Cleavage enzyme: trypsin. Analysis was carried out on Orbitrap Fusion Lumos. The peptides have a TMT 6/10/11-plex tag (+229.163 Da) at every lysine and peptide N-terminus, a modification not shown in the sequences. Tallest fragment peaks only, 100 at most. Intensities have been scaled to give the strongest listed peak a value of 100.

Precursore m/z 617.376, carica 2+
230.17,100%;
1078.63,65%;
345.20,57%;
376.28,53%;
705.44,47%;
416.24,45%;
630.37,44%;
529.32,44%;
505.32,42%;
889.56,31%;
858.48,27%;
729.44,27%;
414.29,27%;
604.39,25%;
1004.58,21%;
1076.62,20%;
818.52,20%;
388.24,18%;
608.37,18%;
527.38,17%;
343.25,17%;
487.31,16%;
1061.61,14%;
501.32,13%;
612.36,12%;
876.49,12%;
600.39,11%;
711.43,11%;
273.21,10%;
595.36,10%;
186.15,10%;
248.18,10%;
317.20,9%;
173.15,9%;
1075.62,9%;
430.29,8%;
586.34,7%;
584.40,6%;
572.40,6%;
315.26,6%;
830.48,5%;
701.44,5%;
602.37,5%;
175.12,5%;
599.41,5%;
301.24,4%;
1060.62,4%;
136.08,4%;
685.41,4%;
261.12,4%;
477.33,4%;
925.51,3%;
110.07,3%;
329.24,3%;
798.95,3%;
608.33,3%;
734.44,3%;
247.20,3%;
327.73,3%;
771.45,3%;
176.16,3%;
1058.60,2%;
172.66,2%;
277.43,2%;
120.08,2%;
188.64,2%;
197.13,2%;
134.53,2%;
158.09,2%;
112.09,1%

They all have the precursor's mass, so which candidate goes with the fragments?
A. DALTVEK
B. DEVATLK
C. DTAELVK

(A)
Match counts for b and y ions: 12 for A, 4 for B and 4 for C.

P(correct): 99%
Assigned peaks: 230.17 (intact tag), 317.20 (a(1)), 345.20 (b(1)), 376.28 (y(1)), 388.24 (a(2)), 416.24 (b(2)), 487.31 (y(2)-H2O), 501.32 (a(3)), 505.32 (y(2)), 529.32 (b(3)), 602.37 (a(4)), 604.39 (y(3)), 608.37 (prec-H2O²⁺), 612.36 (b(4)-H2O), 630.37 (b(4)), 701.44 (a(5)), 705.44 (y(4)), 711.43 (b(5)-H2O), 729.44 (b(5)), 818.52 (y(5)), 830.48 (a(6)), 858.48 (b(6)), 889.56 (y(6))